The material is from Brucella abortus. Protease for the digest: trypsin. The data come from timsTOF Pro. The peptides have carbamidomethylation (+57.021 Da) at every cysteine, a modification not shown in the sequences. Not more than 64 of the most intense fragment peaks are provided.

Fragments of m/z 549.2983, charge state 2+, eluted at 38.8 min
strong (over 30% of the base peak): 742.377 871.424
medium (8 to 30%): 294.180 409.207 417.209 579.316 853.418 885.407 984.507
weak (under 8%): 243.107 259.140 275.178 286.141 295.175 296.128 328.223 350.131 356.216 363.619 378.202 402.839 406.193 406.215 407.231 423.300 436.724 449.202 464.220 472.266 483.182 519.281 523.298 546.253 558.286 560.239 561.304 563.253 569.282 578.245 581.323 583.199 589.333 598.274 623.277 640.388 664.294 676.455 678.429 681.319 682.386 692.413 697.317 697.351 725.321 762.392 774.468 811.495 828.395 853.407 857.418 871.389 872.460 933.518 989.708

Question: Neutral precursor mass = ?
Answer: Evaluating 2 × (m/z − 1.00728) gives 1096.582 Da.

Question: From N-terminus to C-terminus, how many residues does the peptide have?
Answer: 9 amino acid residues.

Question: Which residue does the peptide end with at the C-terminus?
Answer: Lysine [K].

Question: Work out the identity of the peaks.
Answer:
  871.42 y_7
  742.38 y_6
  984.51 y_8
  579.32 y_5
  409.21 y_3
  294.18 y_2
  286.14 internal-GID
  558.29 b_5-18
  328.22 a_3
  356.22 b_3
  449.20 internal-YGID
  853.41 y_7-18
  561.30 y_5-18
  519.28 b_4

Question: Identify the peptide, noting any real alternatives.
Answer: LLEYGIDFK 0.99

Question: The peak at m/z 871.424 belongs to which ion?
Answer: What appears at m/z 871.424 is y_7, namely the last 7 residues (EYGIDFK), charge 1+.

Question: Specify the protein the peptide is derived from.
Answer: 3-hydroxydecanoyl-[acyl-carrier-protein] dehydratase (fabA, Q57A93), residues 124 to 132.

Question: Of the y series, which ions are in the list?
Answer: y2, y3, y5, y6, y7 and y8.

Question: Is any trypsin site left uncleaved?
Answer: None.